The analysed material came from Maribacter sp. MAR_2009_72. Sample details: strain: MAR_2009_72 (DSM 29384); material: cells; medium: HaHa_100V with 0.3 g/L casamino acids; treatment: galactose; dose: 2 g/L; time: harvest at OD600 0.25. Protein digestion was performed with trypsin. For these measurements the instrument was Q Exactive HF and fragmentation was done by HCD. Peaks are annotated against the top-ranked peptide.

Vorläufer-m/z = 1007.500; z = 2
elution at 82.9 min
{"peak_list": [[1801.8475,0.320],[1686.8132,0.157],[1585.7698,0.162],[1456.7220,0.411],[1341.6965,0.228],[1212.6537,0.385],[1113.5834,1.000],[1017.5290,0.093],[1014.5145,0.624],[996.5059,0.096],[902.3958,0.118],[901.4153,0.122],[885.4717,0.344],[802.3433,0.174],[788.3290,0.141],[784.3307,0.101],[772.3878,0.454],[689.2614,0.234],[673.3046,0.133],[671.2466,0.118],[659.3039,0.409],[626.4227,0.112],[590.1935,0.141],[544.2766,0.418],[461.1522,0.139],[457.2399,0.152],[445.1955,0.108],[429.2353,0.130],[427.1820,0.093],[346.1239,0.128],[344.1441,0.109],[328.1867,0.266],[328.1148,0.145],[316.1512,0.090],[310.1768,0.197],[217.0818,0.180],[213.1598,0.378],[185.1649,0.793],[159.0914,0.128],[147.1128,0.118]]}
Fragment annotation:
y1 +K: 147.1128
y2 +Y: 310.1768
y3 +F: 457.2399
y4 +S: 544.2766
y5 +D: 659.3039
y6 +I: 772.3878
y7 +I: 885.4717
y8 +E: 1014.5145
y9 +V: 1113.5834
y10 +V: 1212.6537
y11 +E: 1341.6965
y12 +D: 1456.7220
y13 +E: 1585.7698
y14 +T: 1686.8132
y15 +D: 1801.8475
b2 +IV: 213.1598
b3 +D: 328.1867
b4 +T: 429.2353
b6 +ED: 673.3046
b7 +E: 802.3433
b8 +V: 901.4153
y8-H2O: 996.5059
b7-H2O: 784.3307
a2: 185.1649
internal DT: 217.0818
internal VDT: 316.1512
internal DTE-H2O: 328.1148
internal DEV: 344.1441
internal DTE: 346.1239
internal VDTE: 445.1955
internal DTED: 461.1522
Suggested sequence: IVDTEDEVVEIIDSFYK (confident, 99%)
Formula: C91H140N18O33; Intensity explained: 88%; Observed mass: 2012.985 Da; Order not shown by the fragments: I1-V2